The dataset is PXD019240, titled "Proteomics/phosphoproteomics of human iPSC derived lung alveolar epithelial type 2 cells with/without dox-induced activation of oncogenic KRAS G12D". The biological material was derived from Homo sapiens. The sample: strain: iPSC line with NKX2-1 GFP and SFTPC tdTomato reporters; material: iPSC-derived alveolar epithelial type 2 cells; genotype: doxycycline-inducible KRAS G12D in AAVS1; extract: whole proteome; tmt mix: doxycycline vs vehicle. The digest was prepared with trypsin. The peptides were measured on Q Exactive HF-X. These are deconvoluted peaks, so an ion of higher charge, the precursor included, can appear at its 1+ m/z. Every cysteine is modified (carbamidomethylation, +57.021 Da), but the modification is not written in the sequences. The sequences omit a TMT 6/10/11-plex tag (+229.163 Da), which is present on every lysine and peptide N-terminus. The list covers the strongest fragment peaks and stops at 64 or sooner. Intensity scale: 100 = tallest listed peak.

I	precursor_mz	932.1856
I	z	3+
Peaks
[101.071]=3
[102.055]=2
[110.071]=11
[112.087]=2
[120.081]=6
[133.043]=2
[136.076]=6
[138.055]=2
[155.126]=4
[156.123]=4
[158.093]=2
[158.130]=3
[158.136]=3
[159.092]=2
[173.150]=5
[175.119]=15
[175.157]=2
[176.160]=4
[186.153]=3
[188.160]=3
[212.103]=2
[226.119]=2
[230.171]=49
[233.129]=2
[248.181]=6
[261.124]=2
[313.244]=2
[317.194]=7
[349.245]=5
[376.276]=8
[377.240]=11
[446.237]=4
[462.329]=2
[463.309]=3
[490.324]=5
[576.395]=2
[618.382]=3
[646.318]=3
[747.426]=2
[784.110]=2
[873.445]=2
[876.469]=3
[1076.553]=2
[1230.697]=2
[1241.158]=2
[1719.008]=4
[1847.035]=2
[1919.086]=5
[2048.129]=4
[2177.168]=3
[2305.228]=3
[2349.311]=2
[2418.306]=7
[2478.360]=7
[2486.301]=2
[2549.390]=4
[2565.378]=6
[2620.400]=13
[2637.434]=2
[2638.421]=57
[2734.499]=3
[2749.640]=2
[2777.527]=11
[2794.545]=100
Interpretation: FLQEEAEKMKQVAEEAAR - 99%
Chemical formula: C114[13C]12H207N28[15N]3O37S | Precursor error: +1.7 ppm | Matched intensity: 60% | Cleavages seen: 13 of 17 | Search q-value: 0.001 | Protein match: Plectin (PLEC, Q15149) | Species: Homo sapiens | Precursor neutral mass: 2793.535 Da | Residues whose order the peaks leave open: A6-E7, K8-M9, Q11-V12, A13-E14
Annotation:
y1: 175.119
y3: 317.194
y4: 446.237
y6: 646.318
y8: 873.445
y9: 1230.697
y11: 1719.008
y13: 1919.086
y14: 2048.129
y15: 2177.168
y16: 2305.228
y17: 2418.306
b1: 377.240
b2: 490.324
b3: 618.382
b4: 747.426
b5: 876.469
b7: 1076.553
b14: 2349.311
b15: 2478.360
b16: 2549.390
y1-NH3: 158.093
a1: 349.245
a2: 462.329
parent: 2794.545
imm. Q: 101.071
imm. E: 102.055
imm. R-NH3: 112.087
imm. F: 120.081
intact tag: 230.171